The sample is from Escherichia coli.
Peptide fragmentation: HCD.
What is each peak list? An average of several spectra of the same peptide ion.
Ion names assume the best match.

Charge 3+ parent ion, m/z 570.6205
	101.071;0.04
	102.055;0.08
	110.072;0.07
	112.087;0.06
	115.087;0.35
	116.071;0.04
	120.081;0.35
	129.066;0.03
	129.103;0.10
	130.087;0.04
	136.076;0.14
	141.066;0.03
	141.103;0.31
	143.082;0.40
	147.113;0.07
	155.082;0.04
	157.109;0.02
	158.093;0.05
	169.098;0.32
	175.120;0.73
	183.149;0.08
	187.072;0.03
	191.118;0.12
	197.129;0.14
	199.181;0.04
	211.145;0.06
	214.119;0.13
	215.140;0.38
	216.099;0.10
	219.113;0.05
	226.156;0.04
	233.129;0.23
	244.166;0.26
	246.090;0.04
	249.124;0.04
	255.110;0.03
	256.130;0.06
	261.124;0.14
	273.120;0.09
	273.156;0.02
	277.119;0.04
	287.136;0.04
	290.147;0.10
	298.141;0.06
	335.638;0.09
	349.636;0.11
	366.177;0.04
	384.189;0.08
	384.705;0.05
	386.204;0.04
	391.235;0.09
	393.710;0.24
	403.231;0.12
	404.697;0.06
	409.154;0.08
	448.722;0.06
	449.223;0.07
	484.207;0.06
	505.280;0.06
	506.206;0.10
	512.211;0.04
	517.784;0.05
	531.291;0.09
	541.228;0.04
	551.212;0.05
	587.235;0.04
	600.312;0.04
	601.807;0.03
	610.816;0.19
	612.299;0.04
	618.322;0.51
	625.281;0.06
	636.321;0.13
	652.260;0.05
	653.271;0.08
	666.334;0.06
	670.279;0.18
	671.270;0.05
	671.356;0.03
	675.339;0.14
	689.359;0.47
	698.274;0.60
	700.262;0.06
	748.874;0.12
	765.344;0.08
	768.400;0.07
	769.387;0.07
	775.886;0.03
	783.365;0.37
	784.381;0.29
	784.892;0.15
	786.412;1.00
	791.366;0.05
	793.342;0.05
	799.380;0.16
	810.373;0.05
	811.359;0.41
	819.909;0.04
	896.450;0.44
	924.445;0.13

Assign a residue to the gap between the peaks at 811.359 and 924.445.
The match is leucine or isoleucine (L/I): gap 113.086, residue mass 113.084.

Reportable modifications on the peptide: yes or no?
Yes. Modification list: a sodium ion in place of a proton on E5.

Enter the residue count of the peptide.
It contains 16 residues.

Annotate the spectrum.
immonium Q at 101.07; immonium E at 102.06; immonium R-NH3 at 112.09; a2 at 115.09; immonium F at 120.08; internal PA-CO at 141.10; b2 at 143.08; y1-H2O at 157.11; y1-NH3 at 158.09; internal PA at 169.10; y1 at 175.12; internal IP-CO at 183.15; internal GE at 187.07; internal AF-CO at 191.12; internal IP at 211.15; b3 at 214.12; internal SQ at 216.10; internal AF at 219.11; internal PAS at 256.13; y2-NH3 at 273.12; internal ASQ at 287.14; y2 at 290.15; internal PASQ at 384.19; y7-H2O^2+ at 384.71; y3-NH3 at 386.20; y7^2+ at 393.71; y3 at 403.23; b5 at 512.21; y4 at 531.29; y5-H2O at 600.31; internal PASQID at 612.30; y5 at 618.32; y12-H2O^2+ at 666.33; a7 at 670.28; y12^2+ at 675.34; y6 at 689.36; b7 at 698.27; y13^2+ at 748.87; y7-H2O at 768.40; y7-NH3 at 769.39; y14-NH3^2+ at 775.89; a8 at 783.37; a8 13C at 784.38; y7 at 786.41; b8 at 811.36; y15^2+ at 819.91; a9 at 896.45; b9 at 924.45

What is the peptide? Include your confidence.
  AAAFEGELIPASQIDR with a sodium ion in place of a proton (+21.982 Da); the site is not settled (confidence 0.99)